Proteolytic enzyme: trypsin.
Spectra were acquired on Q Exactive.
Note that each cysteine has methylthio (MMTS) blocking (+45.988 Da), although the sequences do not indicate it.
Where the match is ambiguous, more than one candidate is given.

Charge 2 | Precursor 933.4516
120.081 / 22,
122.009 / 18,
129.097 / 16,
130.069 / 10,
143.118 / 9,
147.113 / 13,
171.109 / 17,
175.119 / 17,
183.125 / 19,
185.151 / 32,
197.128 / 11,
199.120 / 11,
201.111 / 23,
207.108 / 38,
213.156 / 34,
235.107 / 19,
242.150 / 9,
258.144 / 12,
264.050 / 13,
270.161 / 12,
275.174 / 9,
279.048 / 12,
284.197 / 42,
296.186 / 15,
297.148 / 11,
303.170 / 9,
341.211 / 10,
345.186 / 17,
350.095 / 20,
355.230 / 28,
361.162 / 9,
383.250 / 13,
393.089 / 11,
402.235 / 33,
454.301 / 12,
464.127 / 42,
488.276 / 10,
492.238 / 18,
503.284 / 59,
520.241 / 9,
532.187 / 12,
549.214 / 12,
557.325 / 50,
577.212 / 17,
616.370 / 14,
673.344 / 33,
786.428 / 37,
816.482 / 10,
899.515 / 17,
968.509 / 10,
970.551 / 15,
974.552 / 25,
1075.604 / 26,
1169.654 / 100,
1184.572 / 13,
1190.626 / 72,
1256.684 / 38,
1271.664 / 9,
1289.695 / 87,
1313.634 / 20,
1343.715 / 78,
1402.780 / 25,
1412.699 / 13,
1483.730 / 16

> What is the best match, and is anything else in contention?
GGCEAIVDTGTSLITGPTK (very strong, 99%)

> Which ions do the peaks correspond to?
147.113 y1+, 402.235 y4+, 503.284 y5+, 616.370 y6+, 816.482 y8+, 974.552 y10+, 1075.604 y11+, 1190.626 y12+, 1289.695 y13+, 1402.780 y14+, 264.050 b3+, 393.089 b4+, 464.127 b5+, 577.212 b6+, 899.515 y9-H2O+, 549.214 a6+, 284.197 internal-AIV

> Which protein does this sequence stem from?
Cathepsin D (CTSD, Q05744), residues 276 to 294.

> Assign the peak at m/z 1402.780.
The annotation at m/z 1402.780 is y14+, which stands for the last 14 residues (IVDTGTSLITGPTK), charge 1+.

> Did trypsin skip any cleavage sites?
None present.

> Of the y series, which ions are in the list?
y1, y4, y5, y6, y8, y10, y11, y12, y13 and y14.